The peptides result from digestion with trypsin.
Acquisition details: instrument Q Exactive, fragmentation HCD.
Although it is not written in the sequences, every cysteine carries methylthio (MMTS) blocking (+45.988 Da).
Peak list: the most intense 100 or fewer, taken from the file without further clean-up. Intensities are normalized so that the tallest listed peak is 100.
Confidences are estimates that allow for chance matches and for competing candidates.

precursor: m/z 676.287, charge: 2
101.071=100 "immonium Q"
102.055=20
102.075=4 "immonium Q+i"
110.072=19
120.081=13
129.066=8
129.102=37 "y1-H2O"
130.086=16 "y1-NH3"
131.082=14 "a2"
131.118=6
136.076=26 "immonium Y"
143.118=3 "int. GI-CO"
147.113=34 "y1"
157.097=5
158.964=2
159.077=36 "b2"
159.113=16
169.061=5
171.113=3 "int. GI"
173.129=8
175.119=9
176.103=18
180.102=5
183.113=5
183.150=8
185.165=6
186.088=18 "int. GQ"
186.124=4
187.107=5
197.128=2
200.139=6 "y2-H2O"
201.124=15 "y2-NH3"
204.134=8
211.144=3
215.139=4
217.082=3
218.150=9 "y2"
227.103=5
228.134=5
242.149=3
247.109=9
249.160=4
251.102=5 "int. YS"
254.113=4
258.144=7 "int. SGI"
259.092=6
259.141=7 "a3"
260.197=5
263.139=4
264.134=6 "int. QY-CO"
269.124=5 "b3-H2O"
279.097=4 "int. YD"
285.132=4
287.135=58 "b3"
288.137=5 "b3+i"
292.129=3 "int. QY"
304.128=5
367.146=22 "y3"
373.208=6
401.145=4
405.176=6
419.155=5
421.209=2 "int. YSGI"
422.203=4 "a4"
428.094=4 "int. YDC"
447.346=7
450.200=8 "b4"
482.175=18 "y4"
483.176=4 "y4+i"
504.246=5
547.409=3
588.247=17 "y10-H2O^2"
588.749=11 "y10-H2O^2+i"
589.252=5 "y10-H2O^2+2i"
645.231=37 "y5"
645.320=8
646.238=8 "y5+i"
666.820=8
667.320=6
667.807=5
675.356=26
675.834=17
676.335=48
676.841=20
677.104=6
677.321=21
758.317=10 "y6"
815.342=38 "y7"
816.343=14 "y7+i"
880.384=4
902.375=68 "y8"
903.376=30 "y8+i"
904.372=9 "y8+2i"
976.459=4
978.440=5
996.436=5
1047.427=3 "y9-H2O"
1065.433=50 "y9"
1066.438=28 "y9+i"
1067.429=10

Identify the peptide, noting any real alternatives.
TGQYSGIYDCAK
Probability: 0.99

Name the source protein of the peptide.
Mitochondrial adenyl nucleotide antiporter SLC25A24 (SLC25A24, Q6NUK1), residues 321 to 332.